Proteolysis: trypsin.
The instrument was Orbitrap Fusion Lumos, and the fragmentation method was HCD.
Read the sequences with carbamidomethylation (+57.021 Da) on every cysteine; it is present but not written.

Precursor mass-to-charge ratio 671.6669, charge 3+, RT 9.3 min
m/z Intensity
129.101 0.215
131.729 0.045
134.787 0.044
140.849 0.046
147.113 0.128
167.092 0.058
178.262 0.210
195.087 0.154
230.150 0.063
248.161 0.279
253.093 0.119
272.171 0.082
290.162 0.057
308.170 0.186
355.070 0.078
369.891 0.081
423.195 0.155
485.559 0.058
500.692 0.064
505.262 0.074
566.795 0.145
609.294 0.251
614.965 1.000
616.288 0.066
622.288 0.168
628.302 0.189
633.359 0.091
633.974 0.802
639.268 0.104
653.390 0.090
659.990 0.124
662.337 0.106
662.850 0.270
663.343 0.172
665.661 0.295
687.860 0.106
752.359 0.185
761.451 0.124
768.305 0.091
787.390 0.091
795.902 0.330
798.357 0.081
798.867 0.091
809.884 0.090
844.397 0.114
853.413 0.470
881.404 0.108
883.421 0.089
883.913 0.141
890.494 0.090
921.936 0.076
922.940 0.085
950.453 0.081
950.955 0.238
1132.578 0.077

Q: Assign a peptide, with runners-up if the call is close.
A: {"IGHDSELENQEKKQETK": "99%"}

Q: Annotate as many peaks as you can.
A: 129.10 -> y1-H2O, 147.11 -> y1, 167.09 -> GH-CO internal, 195.09 -> GH internal, 230.15 -> y2-H2O, 248.16 -> y2, 253.09 -> HD internal, 290.16 -> b3-H2O, 308.17 -> b3, 423.20 -> b4, 505.26 -> y4, 566.80 -> y9²⁺, 614.97 -> y15³⁺, 633.36 -> y5, 633.97 -> y16³⁺, 639.27 -> b6, 665.66 -> precursor-H2O³⁺, 687.86 -> y11²⁺, 752.36 -> b7, 761.45 -> y6, 787.39 -> y13-NH3²⁺, 795.90 -> y13²⁺, 809.88 -> b14-H2O²⁺, 844.40 -> y14-H2O²⁺, 853.41 -> y14²⁺, 881.40 -> b8, 883.42 -> b15²⁺, 890.49 -> y7, 921.94 -> y15²⁺, 950.45 -> y16²⁺, 1132.58 -> y9